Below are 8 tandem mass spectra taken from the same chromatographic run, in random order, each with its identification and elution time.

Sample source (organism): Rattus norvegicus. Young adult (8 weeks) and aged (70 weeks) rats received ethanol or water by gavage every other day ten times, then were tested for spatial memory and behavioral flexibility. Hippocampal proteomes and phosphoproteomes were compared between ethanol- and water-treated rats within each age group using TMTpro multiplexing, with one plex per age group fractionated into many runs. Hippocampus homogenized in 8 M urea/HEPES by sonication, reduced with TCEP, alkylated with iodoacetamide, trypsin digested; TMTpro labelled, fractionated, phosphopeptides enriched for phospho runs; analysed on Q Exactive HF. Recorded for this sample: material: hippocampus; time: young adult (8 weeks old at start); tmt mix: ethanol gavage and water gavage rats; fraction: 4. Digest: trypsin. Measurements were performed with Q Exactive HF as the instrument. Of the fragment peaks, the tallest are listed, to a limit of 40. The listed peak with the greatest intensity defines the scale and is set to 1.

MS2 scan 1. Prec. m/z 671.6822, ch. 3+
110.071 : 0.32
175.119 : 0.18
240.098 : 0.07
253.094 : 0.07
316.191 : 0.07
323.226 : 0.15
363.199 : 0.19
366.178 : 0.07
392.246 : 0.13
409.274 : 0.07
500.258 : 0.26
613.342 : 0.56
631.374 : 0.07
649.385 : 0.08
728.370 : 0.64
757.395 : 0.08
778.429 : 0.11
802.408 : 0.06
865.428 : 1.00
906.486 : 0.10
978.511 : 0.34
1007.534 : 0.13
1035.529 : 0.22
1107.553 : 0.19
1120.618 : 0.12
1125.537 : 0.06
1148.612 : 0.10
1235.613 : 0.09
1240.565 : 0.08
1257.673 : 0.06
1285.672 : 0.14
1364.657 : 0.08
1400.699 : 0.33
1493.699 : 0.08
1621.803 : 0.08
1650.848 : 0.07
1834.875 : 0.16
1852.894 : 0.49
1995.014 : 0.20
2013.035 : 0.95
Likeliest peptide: SK(tmtpro)EEQELHDIHSTR - almost certain
Peak assignments: immonium H 110.071, y1 175.119, int. HD 253.094, b3-H2O 2+ 316.191, y3 363.199, int. LHD 366.178, y4 500.258, y5 613.342, b3-H2O 631.374, b3 649.385, y6 728.370, b10 2+ 757.395, b4 778.429, y7 865.428, b5 906.486, y8 978.511, a6 1007.534, b6 1035.529, y9 1107.553, a7 1120.618, b7 1148.612, y10 1235.613, a8 1257.673, b8 1285.672, y11 1364.657, b9 1400.699, y12 1493.699, b11 1650.848, parent 2013.035
RT (min): 26.3

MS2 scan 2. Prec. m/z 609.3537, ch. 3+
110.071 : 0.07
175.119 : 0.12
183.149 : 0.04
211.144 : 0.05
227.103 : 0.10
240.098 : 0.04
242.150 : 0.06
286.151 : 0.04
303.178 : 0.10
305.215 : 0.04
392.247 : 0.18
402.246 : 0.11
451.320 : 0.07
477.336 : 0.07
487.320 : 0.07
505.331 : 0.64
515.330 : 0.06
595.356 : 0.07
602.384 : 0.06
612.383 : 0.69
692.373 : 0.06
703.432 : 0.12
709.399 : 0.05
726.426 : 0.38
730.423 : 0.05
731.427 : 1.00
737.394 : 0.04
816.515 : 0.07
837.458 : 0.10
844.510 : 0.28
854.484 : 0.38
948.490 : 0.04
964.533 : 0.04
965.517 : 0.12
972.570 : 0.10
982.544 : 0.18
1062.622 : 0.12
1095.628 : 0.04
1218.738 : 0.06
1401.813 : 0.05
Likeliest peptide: (tmtpro)-SLPELQQNPLVQR - almost certain
Peak assignments: y1 175.119, int. LP-CO 183.149, int. LP 211.144, int. PE 227.103, int. LQ 242.150, y2-NH3 286.151, y2 303.178, whole tag 305.215, b1 392.247, y3 402.246, a2 477.336, b2-H2O 487.320, b2 505.331, y4 515.330, y5-NH3 595.356, b3 602.384, y5 612.383, a4 703.432, y6-NH3 709.399, y6 726.426, b4 731.427, a5 816.515, y7-NH3 837.458, b5 844.510, y7 854.484, y8-NH3 965.517, b6 972.570, y8 982.544, y9 1095.628
RT (min): 82.1

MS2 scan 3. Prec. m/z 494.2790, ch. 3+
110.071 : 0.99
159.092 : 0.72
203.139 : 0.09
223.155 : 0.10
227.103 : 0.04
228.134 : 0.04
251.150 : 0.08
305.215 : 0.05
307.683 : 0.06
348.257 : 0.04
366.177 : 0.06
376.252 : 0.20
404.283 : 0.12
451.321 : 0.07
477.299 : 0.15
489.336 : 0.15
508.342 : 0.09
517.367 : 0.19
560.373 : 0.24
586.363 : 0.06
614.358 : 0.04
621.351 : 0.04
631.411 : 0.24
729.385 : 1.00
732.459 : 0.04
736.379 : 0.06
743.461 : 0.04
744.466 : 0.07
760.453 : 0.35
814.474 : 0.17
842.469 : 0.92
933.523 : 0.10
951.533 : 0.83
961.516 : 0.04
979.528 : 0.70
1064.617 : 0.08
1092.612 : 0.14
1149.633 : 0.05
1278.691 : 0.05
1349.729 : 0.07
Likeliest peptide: (tmtpro)-ATHDLHLWAL - almost certain
Peak assignments: immonium H 110.071, immonium W 159.092, y2 203.139, int. LH-CO 223.155, int. LH 251.150, whole tag 305.215, b3 2+ 307.683, a1 348.257, int. HDL 366.177, b1 376.252, b2 477.299, a3 586.363, b3 614.358, b4 729.385, a5 814.474, b5 842.469, a6 951.533, b6-H2O 961.516, b6 979.528, a7 1064.617, b7 1092.612, b8 1278.691, b9 1349.729
RT (min): 81.0

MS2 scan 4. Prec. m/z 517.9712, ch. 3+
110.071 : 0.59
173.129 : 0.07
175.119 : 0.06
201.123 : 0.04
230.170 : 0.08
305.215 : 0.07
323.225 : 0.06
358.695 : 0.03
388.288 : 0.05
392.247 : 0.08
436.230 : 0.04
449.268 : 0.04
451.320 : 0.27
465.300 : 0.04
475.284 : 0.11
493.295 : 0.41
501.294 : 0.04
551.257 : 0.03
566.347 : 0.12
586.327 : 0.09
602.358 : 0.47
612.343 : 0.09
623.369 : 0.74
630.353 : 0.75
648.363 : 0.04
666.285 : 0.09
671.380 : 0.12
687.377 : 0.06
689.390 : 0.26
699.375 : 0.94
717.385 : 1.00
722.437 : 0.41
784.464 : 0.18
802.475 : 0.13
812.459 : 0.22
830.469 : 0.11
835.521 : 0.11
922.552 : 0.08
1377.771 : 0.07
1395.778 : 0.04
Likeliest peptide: (tmtpro)-STHSLVGDK(tmtpro) - almost certain
Peak assignments: immonium H 110.071, int. SL-CO 173.129, int. SL 201.123, whole tag 305.215, b1 392.247, y1 451.320, a2 465.300, b2-H2O 475.284, b2 493.295, y2 566.347, a3 602.358, b3-H2O 612.343, y3 623.369, b3 630.353, a4 689.390, b4-H2O 699.375, b4 717.385, y4 722.437, a5 802.475, b5-H2O 812.459, b5 830.469, y5 835.521, y6 922.552
RT (min): 39.3

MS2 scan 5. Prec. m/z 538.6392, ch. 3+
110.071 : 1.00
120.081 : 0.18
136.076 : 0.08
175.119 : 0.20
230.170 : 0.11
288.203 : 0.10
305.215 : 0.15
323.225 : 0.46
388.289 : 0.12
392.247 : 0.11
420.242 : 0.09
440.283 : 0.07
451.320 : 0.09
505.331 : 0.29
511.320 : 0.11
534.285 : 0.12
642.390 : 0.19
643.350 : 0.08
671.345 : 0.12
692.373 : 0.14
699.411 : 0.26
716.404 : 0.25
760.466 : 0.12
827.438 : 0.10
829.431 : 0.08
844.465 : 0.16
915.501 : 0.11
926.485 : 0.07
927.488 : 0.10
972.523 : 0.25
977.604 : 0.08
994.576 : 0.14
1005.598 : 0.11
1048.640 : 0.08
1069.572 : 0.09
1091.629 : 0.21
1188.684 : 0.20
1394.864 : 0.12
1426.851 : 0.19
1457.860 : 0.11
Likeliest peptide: (tmtpro)-SLHGAQGGGLASVR - almost certain
Peak assignments: immonium H 110.071, y1 175.119, whole tag 305.215, b1 392.247, b2 505.331, b3 642.390, b4 699.411, y8 716.404, y9-NH3 827.438, y9 844.465, y10 915.501, y11 972.523, b9 1069.572
RT (min): 38.2

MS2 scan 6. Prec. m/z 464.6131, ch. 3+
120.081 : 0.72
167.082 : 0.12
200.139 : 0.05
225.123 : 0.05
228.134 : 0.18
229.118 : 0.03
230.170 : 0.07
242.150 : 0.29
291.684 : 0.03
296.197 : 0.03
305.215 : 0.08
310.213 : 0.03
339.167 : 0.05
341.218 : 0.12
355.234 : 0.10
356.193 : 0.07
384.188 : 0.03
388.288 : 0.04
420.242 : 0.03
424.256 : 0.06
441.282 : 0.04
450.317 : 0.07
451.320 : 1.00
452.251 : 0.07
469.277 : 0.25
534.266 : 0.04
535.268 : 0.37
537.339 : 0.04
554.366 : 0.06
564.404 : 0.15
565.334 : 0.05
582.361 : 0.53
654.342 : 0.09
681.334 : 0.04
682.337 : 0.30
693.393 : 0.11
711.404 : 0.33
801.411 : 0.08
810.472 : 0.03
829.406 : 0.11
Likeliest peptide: LQLNIVEMK(tmtpro) - almost certain
Peak assignments: int. LN-CO 200.139, b2-NH3 225.123, int. LN 228.134, int. VE 229.118, b2 242.150, y2 2+ 291.684, whole tag 305.215, int. LNI 341.218, b3 355.234, int. QLN 356.193, a4 441.282, y1 451.320, b4-NH3 452.251, b4 469.277, a5 554.366, b5-NH3 565.334, b5 582.361, y3-H2O 693.393, y3 711.404, b7 810.472
RT (min): 84.4

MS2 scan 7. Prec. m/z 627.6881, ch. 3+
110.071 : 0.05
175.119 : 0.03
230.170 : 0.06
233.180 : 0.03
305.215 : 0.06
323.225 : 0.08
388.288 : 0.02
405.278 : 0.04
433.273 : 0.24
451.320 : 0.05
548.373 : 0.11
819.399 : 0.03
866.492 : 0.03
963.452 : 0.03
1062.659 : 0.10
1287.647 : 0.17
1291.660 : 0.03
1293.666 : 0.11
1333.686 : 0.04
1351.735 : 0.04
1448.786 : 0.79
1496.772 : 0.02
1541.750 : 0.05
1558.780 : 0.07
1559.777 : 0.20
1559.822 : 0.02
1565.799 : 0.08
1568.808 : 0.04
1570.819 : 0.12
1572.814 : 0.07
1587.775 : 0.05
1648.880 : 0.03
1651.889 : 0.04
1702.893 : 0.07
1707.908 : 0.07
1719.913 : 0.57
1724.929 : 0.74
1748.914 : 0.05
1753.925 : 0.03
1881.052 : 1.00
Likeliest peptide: (tmtpro)-QPC(cam)EGSLTRPK(tmtpro) - almost certain
Peak assignments: whole tag 305.215, a1 405.278, b1 433.273, y1 451.320, y2 548.373, b4 819.399, b6 963.452, y7 1062.659, b9 1333.686, y9 1351.735, y10 1448.786, parent 1881.052
RT (min): 39.3

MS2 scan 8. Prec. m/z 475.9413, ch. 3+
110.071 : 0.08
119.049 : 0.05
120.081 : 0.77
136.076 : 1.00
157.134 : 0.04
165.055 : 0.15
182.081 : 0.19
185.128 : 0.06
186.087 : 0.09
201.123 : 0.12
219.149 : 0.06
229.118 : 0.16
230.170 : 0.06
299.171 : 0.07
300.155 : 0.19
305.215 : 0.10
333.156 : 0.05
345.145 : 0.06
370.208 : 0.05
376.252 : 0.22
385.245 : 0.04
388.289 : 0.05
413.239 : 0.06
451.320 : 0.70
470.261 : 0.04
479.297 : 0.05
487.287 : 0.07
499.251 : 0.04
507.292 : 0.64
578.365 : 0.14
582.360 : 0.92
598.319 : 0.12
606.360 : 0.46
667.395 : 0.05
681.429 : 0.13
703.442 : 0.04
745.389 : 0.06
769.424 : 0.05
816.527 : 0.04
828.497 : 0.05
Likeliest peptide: VEALGQFVMK(tmtpro) - almost certain
Peak assignments: immonium F 120.081, int. AL-CO 157.134, int. AL 185.128, int. GQ 186.087, a2 201.123, b2 229.118, int. LGQ 299.171, b3 300.155, whole tag 305.215, int. GQF 333.156, int. ALGQ 370.208, a4 385.245, b4 413.239, y1 451.320, b5 470.261, y6 2+ 507.292, y2 582.360, b6 598.319, y3 681.429, b7 745.389, y4 828.497
RT (min): 80.6